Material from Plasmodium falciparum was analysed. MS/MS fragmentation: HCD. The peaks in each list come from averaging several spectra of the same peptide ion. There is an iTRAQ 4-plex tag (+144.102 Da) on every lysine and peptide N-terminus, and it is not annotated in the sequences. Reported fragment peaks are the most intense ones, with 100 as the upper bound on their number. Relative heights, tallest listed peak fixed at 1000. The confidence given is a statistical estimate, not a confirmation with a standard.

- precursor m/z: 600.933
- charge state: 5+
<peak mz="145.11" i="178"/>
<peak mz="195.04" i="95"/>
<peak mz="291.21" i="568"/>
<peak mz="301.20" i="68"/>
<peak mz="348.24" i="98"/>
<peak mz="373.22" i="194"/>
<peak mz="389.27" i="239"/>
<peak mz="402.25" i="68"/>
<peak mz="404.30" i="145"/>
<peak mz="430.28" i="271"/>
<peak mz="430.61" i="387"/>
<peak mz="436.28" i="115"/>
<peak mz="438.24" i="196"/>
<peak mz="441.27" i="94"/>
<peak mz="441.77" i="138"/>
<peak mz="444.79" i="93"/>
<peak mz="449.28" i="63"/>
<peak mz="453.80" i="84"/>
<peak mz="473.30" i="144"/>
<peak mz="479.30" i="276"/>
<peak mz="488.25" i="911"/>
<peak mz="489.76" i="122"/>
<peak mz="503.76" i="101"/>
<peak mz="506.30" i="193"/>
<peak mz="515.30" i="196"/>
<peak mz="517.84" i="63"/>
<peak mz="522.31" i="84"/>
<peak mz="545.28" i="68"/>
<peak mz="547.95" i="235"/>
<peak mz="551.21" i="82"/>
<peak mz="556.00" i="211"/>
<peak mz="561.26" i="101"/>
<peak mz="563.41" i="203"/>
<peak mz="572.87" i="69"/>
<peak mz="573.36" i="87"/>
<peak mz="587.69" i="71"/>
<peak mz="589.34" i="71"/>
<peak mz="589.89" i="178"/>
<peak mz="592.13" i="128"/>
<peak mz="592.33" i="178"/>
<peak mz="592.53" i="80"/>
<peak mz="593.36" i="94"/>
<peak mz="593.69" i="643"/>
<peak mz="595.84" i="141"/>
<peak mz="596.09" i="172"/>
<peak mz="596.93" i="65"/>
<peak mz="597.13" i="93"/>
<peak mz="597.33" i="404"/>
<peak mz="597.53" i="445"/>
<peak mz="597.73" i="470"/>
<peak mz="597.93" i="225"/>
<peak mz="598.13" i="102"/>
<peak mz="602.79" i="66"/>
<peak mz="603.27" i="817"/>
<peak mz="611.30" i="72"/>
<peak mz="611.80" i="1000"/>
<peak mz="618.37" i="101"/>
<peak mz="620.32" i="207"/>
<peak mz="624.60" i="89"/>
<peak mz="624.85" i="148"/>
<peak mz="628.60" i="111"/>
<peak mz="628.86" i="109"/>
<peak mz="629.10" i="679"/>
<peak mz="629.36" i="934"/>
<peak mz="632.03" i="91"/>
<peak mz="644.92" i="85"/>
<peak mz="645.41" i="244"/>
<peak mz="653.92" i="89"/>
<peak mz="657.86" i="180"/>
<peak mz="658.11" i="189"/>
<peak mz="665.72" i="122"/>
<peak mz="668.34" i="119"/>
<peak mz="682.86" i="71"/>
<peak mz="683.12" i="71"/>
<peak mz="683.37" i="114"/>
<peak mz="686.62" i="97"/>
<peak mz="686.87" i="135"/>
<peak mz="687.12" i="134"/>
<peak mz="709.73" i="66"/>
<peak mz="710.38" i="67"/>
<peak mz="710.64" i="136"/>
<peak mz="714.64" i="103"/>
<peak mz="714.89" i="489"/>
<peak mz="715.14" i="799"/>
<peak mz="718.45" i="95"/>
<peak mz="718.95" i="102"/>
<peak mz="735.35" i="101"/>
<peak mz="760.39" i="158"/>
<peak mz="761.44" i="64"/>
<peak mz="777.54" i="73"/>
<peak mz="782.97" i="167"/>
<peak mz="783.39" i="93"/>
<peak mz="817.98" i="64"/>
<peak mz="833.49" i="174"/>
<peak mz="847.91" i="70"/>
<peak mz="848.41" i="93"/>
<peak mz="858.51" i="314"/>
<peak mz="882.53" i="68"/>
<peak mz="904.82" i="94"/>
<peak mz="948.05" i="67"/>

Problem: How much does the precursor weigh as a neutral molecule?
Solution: In daltons, 2999.629, from (m/z − 1.00728) × 5.

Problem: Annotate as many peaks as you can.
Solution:
* 291.21 = y_1
* 563.41 = y_2
* 777.54 = y_4
* 389.27 = y_4^2
* 453.80 = y_5^2
* 589.89 = y_6^2
* 653.92 = y_7^2
* 436.28 = y_7^3
* 718.45 = y_8^2
* 479.30 = y_8^3
* 782.97 = y_9^2
* 522.31 = y_9^3
* 833.49 = y_10^2
* 556.00 = y_10^3
* 593.69 = y_11^3
* 632.03 = y_12^3
* 665.72 = y_13^3
* 373.22 = b_2
* 488.25 = b_3
* 603.27 = b_4
* 438.24 = b_5^2
* 503.76 = b_6^2
* 611.80 = b_8^2
* 668.34 = b_9^2
* 783.39 = b_11^2
* 847.91 = b_12^2
* 444.79 = y_5-18^2
* 644.92 = y_7-18^2
* 645.41 = y_7-17^2
* 545.28 = b_7-18^2
* 602.79 = b_8-18^2
* 597.33 = prec-18^5
* 597.53 = prec-17^5
* 402.25 = int KE
* 620.32 = int DKMT
* 145.11 = intact tag
* 597.73 = prec-17^5 M+1
* 597.93 = prec-17^5 M+2
* 598.13 = prec-17^5 M+3
* 718.95 = y_8^2 M+1
* 848.41 = b_12^2 M+1

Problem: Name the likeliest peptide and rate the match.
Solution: IDDDKMTDLTEEQKETLKK [0.99]

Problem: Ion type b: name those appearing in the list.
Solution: b2, b3, b4, b5, b6, b8, b9, b11 and b12.

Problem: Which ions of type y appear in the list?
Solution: y1, y2, y4, y5, y6, y7, y8, y9, y10, y11, y12 and y13.

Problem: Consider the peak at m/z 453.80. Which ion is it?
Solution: That peak, m/z 453.80, is y_5^2: the last 5 residues (ETLKK), charge 2+.